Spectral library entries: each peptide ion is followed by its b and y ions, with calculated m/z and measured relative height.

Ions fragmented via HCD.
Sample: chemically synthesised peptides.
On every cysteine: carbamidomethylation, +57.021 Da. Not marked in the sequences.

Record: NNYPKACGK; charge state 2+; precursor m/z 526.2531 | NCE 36
147.113 110 y1+
204.134 140 y2+
229.093 629 b2+
330.679 120 y6++
364.165 260 y3+
392.156 150 b3+
412.210 60 y7++
435.202 400 y4+
469.232 20 y8++
563.297 170 y5+
660.350 999 y6+
823.413 170 y7+
937.456 20 y8+

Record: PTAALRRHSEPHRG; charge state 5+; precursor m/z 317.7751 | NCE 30
185.103 80 y3++
199.108 20 b2+
232.140 230 y2+
233.630 579 y4++
369.199 959 y3+
373.872 20 b10+++
415.562 30 y10+++
439.241 460 y11+++
451.909 40 b12+++
462.920 999 y12+++
466.252 639 y4+
488.247 40 y8++
595.295 60 y5+
682.327 110 y6+
819.386 40 y7+

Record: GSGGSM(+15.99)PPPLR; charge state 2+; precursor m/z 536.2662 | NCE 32
145.061 20 b2+
175.119 40 y1+
202.082 20 b3+
259.104 20 b4+
290.184 70 y5++
346.136 20 b5+
363.702 50 y6++
385.256 50 y3+
464.239 10 y9++
482.309 130 y4+
493.171 30 b6+
579.361 999 y5+
726.397 70 y6+
813.429 30 y7+
870.450 20 y8+
927.472 30 y9+

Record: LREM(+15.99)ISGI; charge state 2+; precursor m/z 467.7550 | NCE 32
132.102 989 y1+
189.123 949 y2+
270.192 90 b2+
273.639 260 b4++
276.155 230 y3+
330.181 20 b5++
373.697 270 b6++
399.235 190 b3+
402.208 150 b7++
546.270 999 b4+
659.354 599 b5+
746.387 719 b6+
803.408 889 b7+
821.419 70 y7+

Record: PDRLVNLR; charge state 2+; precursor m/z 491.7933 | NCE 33
175.119 480 y1+
213.087 60 b2+
288.203 40 y2+
291.174 20 b5++
348.195 70 b6++
369.188 120 b3+
385.753 999 y6++
402.246 90 y3+
404.737 20 b7++
443.267 100 y7++
482.272 40 b4+
501.314 160 y4+
581.341 100 b5+
614.398 310 y5+
695.383 250 b6+
808.468 150 b7+

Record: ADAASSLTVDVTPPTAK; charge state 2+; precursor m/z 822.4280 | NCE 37
147.113 20 y1+
187.071 140 b2+
218.150 30 y2+
258.108 300 b3+
319.198 30 y3+
329.146 50 b4+
416.178 20 b5+
416.250 140 y4+
513.303 999 y5+
614.351 130 y6+
713.419 30 y7+
828.446 80 y8+
927.515 50 y9+
1028.562 70 y10+
1141.646 20 y11+
1228.678 10 y12+
1315.710 20 y13+